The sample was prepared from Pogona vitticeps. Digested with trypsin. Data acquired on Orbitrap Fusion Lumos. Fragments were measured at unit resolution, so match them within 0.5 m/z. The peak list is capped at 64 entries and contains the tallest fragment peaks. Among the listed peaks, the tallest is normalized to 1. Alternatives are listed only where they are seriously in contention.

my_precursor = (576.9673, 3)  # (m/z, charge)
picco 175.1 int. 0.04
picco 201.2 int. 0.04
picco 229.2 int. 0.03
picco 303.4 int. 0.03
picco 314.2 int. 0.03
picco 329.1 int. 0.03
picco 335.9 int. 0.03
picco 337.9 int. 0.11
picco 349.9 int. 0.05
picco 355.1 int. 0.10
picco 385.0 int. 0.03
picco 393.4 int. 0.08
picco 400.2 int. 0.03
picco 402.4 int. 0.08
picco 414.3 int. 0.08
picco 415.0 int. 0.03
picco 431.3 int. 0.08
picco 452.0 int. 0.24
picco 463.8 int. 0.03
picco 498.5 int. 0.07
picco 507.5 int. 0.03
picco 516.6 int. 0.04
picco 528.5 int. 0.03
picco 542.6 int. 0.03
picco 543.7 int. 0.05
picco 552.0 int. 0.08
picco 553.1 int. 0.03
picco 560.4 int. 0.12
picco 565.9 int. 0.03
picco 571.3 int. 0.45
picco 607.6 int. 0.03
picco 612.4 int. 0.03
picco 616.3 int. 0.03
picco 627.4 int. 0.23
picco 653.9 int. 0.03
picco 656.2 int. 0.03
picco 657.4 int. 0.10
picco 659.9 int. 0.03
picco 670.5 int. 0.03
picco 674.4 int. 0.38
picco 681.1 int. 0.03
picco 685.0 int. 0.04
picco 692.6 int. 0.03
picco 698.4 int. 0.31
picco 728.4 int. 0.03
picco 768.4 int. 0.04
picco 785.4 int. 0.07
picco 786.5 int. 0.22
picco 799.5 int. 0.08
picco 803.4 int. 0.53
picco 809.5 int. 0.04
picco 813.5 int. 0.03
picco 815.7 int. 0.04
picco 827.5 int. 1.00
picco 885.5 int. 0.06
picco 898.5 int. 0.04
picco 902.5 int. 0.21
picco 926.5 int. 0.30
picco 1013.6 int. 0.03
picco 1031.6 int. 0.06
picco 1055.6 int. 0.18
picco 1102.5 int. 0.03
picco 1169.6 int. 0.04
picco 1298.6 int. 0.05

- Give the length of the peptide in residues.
  Residues: 14.

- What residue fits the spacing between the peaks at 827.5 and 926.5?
  The step is 99.0; valine (V) has residue mass 99.1 and matches it.

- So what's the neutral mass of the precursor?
  First m/z − 1.00728, then × 3: 1727.880 Da.

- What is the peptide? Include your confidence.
  VRELEAEVENEQKR
Confidence: 0.99
Alternative assignments: -

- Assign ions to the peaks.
  y(1)	175.1
y(2)	303.4
b(5)(2+)	314.2
y(5)(2+)	337.9
b(6)(2+)	349.9
y(6)(2+)	402.4
y(3)	431.3
y(7)(2+)	452.0
b(8)(2+)	463.8
b(9)(2+)	528.5
y(9)(2+)	552.0
y(4)	560.4
p-H2O(3+)	571.3
y(10)(2+)	616.3
b(5)	627.4
y(5)-NH3	657.4
y(5)	674.4
b(6)	698.4
y(6)-H2O	785.4
y(6)-NH3	786.5
y(6)	803.4
b(7)-H2O	809.5
b(7)	827.5
y(7)-NH3	885.5
y(7)	902.5
b(8)	926.5
y(8)	1031.6
b(9)	1055.6
y(9)	1102.5
b(10)	1169.6
b(11)	1298.6

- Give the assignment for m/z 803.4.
  The peak at m/z 803.4 is the ion y(6), which here means the last 6 residues (ENEQKR), charge 1+.